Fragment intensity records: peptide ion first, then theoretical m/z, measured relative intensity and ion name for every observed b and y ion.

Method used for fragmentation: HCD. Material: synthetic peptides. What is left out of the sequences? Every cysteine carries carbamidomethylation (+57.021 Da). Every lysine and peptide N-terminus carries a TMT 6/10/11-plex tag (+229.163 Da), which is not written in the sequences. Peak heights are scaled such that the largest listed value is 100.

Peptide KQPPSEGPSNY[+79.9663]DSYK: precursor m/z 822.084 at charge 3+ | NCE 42
294.218  44 [b(1)^2]
358.247  97 [b(2)^2]
376.276  97 [y(1)]
406.773  34 [b(3)^2]
498.816  26 [b(5)^2]
539.339  36 [y(2)]
563.337  48 [b(6)^2]
587.428  98 [b(1)]
591.848  39 [b(7)^2]
626.371  100 [y(3)]
641.781  6 [y(8)^2]
683.890  10 [b(9)^2]
715.487  78 [b(2)]
740.912  13 [b(10)^2]
741.398  50 [y(4)]
812.539  5 [b(3)]
875.382  6 [y(13)^2]
984.428  17 [y(5)]
996.624  6 [b(5)]
1098.471  11 [y(6)]
1125.667  10 [b(6)]
1182.688  7 [b(7)]
1185.503  10 [y(7)]
1339.577  8 [y(9)]

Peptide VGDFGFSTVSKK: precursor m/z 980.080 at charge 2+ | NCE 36
329.239  28 [b(1)]
376.276  27 [y(1)]
386.260  9 [b(2)]
501.287  100 [b(3)]
554.361  3 [y(6)^2]
627.895  3 [y(7)^2]
648.355  13 [b(4)]
656.405  3 [y(8)^2]
705.377  12 [b(5)]
729.940  24 [y(9)^2]
733.534  14 [y(2)]
787.453  2 [y(10)^2]
792.445  9 [b(11)^2]
815.964  8 [y(11)^2]
820.566  39 [y(3)]
852.445  12 [b(6)]
919.634  11 [y(4)]
939.477  9 [b(7)]
1020.682  14 [y(5)]
1040.525  12 [b(8)]
1107.714  22 [y(6)]
1139.593  12 [b(9)]
1226.625  7 [b(10)]
1254.782  8 [y(7)]
1311.804  19 [y(8)]
1458.872  40 [y(9)]
1573.899  5 [y(10)]
1583.883  5 [b(11)]
1630.921  19 [y(11)]

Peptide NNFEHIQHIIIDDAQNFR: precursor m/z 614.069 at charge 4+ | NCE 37
175.119  13 [y(1)]
322.187  7 [y(2)]
344.213  2 [b(1)]
417.214  11 [b(8)^3]
436.217  54 [b(5)^2]
454.909  4 [b(9)^3]
458.256  12 [b(2)]
492.603  2 [b(10)^3]
492.759  22 [b(6)^2]
546.278  2 [y(9)^2]
556.788  80 [b(7)^2]
564.289  17 [y(4)]
568.640  1 [b(12)^3]
602.820  6 [y(10)^2]
605.324  6 [b(3)]
606.983  1 [b(13)^3]
625.317  100 [b(8)^2]
635.326  34 [y(5)]
673.348  6 [b(15)^3]
681.859  21 [b(9)^2]
734.367  19 [b(4)]
735.378  7 [y(12)^2]
738.401  7 [b(10)^2]
750.353  22 [y(6)]
865.380  32 [y(7)]
871.426  14 [b(5)]
909.970  2 [b(13)^2]
978.464  27 [y(8)]
984.510  9 [b(6)]
1091.548  7 [y(9)]
1112.569  13 [b(7)]

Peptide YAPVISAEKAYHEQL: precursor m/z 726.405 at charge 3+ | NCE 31
132.102  3 [y(1)]
260.160  9 [y(2)]
389.203  5 [y(3)]
393.234  13 [b(1)]
464.271  31 [b(2)]
526.262  38 [y(4)]
559.314  6 [y(7)^2]
561.323  1 [b(3)]
623.835  4 [y(8)^2]
659.354  4 [y(9)^2]
660.392  36 [b(4)]
702.870  6 [y(10)^2]
709.426  49 [b(9)^2]
744.945  75 [b(10)^2]
759.412  3 [y(11)^2]
760.362  8 [y(6)]
773.476  13 [b(5)]
826.477  100 [b(11)^2]
857.472  6 [y(13)^2]
860.508  4 [b(6)]
892.991  3 [y(14)^2]
895.006  29 [b(12)^2]
931.545  3 [b(7)]
959.527  16 [b(13)^2]
1060.588  3 [b(8)]
1117.620  3 [y(7)]
1246.663  1 [y(8)]
1404.732  3 [y(10)]

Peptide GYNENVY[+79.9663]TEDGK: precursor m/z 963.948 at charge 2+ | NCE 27
287.192  4 [b(1)]
376.276  7 [y(1)]
433.297  100 [y(2)]
450.255  8 [b(2)]
548.324  9 [y(3)]
564.298  7 [b(3)]
693.341  15 [b(4)]
778.414  8 [y(5)]
807.383  8 [b(5)]
906.452  15 [b(6)]
1021.444  9 [y(6)]
1120.512  5 [y(7)]
1149.482  7 [b(7)]
1234.555  10 [y(8)]
1379.572  5 [b(9)]
1494.599  45 [b(10)]

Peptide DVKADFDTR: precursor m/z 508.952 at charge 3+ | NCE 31
175.119  3 [y(1)]
276.167  70 [y(2)]
345.197  2 [b(1)]
494.297  18 [b(5)^2]
538.262  3 [y(4)]
567.832  1 [b(6)^2]
590.830  2 [y(8)^2]
625.345  100 [b(7)^2]
675.869  2 [b(8)^2]

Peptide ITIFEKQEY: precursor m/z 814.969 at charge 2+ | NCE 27
343.254  41 [b(1)]
444.302  22 [b(2)]
557.386  23 [b(3)]
595.881  15 [b(6)^2]
659.910  29 [b(7)^2]
704.454  13 [b(4)]
724.432  100 [b(8)^2]
796.440  31 [y(4)]
833.497  26 [b(5)]
925.483  15 [y(5)]
1072.551  44 [y(6)]
1185.635  25 [y(7)]
1286.683  80 [y(8)]

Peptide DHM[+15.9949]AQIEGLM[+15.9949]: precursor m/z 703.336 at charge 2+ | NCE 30
166.053  89 [y(1)]
279.137  22 [y(2)]
336.159  15 [y(3)]
345.197  10 [b(1)]
414.697  100 [b(5)^2]
465.201  8 [y(4)]
471.239  25 [b(6)^2]
482.256  12 [b(2)]
535.761  22 [b(7)^2]
564.271  58 [b(8)^2]
578.285  4 [y(5)]
620.813  5 [b(9)^2]
629.291  10 [b(3)]
700.329  13 [b(4)]
828.387  24 [b(5)]
941.471  11 [b(6)]
1070.514  11 [b(7)]
1127.535  7 [b(8)]
1240.619  3 [b(9)]

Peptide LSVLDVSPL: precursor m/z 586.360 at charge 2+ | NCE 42
229.155  100 [y(2)]
316.187  5 [y(3)]
343.254  16 [b(1)]
430.286  26 [b(2)]
529.355  29 [b(3)]
642.439  16 [b(4)]
757.466  100 [b(5)]
856.534  10 [b(6)]
943.566  5 [b(7)]

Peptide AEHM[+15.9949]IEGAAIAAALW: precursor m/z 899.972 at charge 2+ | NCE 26
205.097  6 [y(1)]
318.181  9 [y(2)]
389.218  1 [y(3)]
460.255  1 [y(4)]
507.250  5 [b(7)^2]
531.293  2 [y(5)]
542.768  25 [b(8)^2]
567.309  2 [b(3)]
578.287  92 [b(9)^2]
634.829  59 [b(10)^2]
670.348  100 [b(11)^2]
705.866  95 [b(12)^2]
714.344  1 [b(4)]
741.385  47 [b(13)^2]
797.927  4 [b(14)^2]
827.428  2 [b(5)]
956.471  2 [b(6)]
1084.529  2 [b(8)]
1155.567  3 [b(9)]
1268.651  3 [b(10)]
1339.688  2 [b(11)]
1481.762  1 [b(13)]